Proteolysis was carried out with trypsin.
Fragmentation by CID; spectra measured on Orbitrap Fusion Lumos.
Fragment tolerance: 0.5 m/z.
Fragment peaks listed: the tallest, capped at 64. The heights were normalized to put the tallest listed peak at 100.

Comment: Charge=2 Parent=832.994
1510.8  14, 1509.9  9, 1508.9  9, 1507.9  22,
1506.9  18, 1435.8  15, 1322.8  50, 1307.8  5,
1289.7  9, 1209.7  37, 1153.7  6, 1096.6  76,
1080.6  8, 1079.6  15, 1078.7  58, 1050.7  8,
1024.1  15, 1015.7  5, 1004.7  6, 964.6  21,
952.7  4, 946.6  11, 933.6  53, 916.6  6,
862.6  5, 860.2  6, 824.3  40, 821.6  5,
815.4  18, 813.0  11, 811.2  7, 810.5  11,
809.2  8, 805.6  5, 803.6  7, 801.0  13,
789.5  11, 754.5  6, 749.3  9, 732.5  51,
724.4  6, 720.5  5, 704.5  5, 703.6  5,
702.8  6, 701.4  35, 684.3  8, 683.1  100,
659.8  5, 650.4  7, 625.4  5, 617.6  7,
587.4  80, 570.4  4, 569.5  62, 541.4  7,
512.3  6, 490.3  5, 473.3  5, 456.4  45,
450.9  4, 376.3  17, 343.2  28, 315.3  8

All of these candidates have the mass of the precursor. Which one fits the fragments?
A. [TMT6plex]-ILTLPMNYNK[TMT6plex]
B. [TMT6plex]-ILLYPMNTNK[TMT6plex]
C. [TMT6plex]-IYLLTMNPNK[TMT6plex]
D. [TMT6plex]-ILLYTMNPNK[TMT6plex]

Pick D, [TMT6plex]-ILLYTMNPNK[TMT6plex].

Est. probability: 0.99
Ion assignments:
* 315.3 = a1
* 343.2 = b1
* 376.3 = y1
* 456.4 = b2
* 473.3 = y2-NH3
* 490.3 = y2
* 541.4 = a3
* 569.5 = b3
* 587.4 = y3
* 701.4 = y4
* 704.5 = a4
* 732.5 = b4
* 805.6 = a5
* 824.3 = prec-H2O++
* 916.6 = y6-NH3
* 933.6 = y6
* 946.6 = b6-H2O
* 964.6 = b6
* 1050.7 = a7
* 1078.7 = b7
* 1096.6 = y7
* 1209.7 = y8
* 1289.7 = b9
* 1322.8 = y9